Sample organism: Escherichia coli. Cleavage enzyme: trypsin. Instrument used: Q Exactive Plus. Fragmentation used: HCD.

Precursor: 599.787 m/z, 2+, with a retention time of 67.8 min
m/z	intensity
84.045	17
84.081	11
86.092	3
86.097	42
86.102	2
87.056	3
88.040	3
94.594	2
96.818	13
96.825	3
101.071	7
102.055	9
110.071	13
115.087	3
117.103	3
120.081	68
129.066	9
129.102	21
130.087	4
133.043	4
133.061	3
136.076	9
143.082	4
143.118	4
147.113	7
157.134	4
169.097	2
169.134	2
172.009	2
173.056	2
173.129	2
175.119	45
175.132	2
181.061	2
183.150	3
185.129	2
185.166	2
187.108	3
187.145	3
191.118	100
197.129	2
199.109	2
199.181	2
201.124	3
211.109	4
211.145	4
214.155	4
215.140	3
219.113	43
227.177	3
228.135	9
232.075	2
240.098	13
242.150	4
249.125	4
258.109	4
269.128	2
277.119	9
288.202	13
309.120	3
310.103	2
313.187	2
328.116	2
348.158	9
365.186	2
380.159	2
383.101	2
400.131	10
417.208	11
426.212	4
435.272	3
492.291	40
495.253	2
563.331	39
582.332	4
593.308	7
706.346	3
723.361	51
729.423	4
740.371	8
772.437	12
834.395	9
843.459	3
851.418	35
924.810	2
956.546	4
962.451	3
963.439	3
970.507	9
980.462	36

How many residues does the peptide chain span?
Residue count: 10.

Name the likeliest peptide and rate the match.
AFEQC(cam)AGFLR 0.99

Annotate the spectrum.
ion	m/z
immonium E-H2O	84.05
immonium L/I	86.10
immonium Q	101.07
immonium E	102.06
immonium F	120.08
internal AG	129.07
immonium C(cam)	133.04
y1	175.12
a2	191.12
b2	219.11
internal C(cam)A	232.08
internal EQ-H2O	240.10
internal FE-CO	249.13
internal EQ	258.11
internal FE	277.12
y2	288.20
b3	348.16
y7²⁺	426.21
y3	435.27
y4	492.29
y5	563.33
y6	723.36
y7-NH3	834.40
y7	851.42
y8-H2O	962.45
y8-NH3	963.44
y8	980.46